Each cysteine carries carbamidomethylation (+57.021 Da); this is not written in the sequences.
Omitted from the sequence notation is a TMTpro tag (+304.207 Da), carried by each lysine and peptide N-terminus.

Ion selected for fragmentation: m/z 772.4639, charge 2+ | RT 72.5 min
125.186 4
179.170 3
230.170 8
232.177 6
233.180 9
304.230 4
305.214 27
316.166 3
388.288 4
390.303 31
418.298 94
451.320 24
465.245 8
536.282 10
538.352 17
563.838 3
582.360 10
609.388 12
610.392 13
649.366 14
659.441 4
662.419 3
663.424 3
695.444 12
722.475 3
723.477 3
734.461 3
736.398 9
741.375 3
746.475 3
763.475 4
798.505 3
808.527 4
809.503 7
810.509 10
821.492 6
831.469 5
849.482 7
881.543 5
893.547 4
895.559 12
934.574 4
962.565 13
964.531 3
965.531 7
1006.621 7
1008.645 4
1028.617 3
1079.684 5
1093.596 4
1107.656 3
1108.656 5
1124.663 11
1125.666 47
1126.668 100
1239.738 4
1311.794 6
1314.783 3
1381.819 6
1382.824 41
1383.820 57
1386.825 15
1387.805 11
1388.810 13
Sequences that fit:
1. CAISILMK 99%
PTMs: only the fixed ones; Formula: C56[13C]14H124N12[15N]4O17S2; Monoisotopic mass: 1542.9123 Da; Mass error: +0.6 ppm; Cleavages seen: 7 of 7; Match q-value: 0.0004; Source protein: L-lactate dehydrogenase A chain (Ldha, P06151); Position in protein: 35-42; Organism: Mus musculus; Precursor neutral mass: 1542.913 Da; Cleavage: one end was not made by the enzyme
Annotated peaks:
y1 +K 451.32
y2 +M 582.36
y3 +L 695.44
y4 +I 808.53
y5 +S 895.56
y6 +I 1008.65
y7 +A 1079.68
b1 +C 465.25
b2 +A 536.28
b3 +I 649.37
b4 +S 736.40
b5 +I 849.48
b6 +L 962.57
b7 +M 1093.60
b5-H2O 831.47
a5 821.49
a6 934.57
cleaved tag 305.21

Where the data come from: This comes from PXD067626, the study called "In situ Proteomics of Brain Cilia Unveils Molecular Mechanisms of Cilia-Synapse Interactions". Sample source (organism): Mus musculus. Conditions of this sample: extract: streptavidin-enriched biotinylated proteins; fraction: fraction 11. Protease: trypsin. Ion dissociation was performed by HCD.